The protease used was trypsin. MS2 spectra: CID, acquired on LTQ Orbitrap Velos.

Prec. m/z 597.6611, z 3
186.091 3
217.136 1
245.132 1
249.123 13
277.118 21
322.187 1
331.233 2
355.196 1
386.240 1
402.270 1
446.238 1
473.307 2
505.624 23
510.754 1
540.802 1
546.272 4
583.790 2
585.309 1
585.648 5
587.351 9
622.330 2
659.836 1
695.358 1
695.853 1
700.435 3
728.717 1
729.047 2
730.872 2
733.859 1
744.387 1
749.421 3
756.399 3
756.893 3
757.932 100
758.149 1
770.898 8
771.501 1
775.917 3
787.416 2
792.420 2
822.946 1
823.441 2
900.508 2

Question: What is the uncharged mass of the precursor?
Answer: The value is 1789.961 Da, the product of (m/z − 1.00728) and 3.

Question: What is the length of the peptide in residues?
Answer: Its length is 16 residues.

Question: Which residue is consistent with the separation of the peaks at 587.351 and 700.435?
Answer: Between the peaks lies a gap of 113.084, matching leucine or isoleucine (L/I), for which the residue mass is 113.084.

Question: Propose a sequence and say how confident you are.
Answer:
* FEPQ[+0.9840]KFLEALNAALAK - 95%

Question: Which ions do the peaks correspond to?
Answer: a(2) = 249.123; b(2) = 277.118; y(3) = 331.233; int. PQ[+0.9840]K = 355.196; y(8)^2 = 386.240; y(4) = 402.270; b(7)^2 = 446.238; y(5) = 473.307; y(14)^3 = 505.624; b(8)^2 = 510.754; b(9)^2 = 546.272; y(6) = 587.351; b(11)^2 = 659.836; b(12)^2 = 695.358; b(12)^2+i = 695.853; y(7) = 700.435; b(13)^2 = 730.872; int. PQ[+0.9840]KFLE = 744.387; y(14)-NH3^2 = 749.421; y(14)^2 = 757.932; b(14)^2 = 787.416; y(9) = 900.508